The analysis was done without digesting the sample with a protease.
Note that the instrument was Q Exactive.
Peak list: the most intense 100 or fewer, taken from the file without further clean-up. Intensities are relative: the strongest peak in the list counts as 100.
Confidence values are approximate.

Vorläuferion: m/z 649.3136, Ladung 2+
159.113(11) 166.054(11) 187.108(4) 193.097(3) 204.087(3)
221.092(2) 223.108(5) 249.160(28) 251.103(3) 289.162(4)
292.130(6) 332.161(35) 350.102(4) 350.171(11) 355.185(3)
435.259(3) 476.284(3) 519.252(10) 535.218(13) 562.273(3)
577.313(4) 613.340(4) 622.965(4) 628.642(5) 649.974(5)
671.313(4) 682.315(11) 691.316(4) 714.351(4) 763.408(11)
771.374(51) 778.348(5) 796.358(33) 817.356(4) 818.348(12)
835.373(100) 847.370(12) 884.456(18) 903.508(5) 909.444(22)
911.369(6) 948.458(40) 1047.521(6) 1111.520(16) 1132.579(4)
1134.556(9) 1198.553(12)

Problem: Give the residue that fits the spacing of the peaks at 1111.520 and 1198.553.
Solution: They sit 87.033 apart, and that matches serine (S) (residue mass 87.032).

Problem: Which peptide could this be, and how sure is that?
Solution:
1. VSYIGSRPASNM(ox) 99%

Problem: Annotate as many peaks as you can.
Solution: [(166.054, "y1"), (535.218, "y5"), (691.316, "y6"), (778.348, "y7"), (835.373, "y8"), (948.458, "y9"), (1111.520, "y10"), (1198.553, "y11"), (187.108, "b2"), (350.171, "b3"), (763.408, "b7"), (1132.579, "b11"), (350.102, "y3-NH3"), (714.351, "y7-CH4SO"), (771.374, "y8-CH4SO"), (817.356, "y8-H2O"), (818.348, "y8-NH3"), (884.456, "y9-CH4SO"), (1047.521, "y10-CH4SO"), (1134.556, "y11-CH4SO"), (332.161, "b3-H2O"), (159.113, "a2"), (223.108, "int SY-CO"), (251.103, "int SY")]

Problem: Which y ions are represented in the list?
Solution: y1, y5, y6, y7, y8, y9, y10 and y11.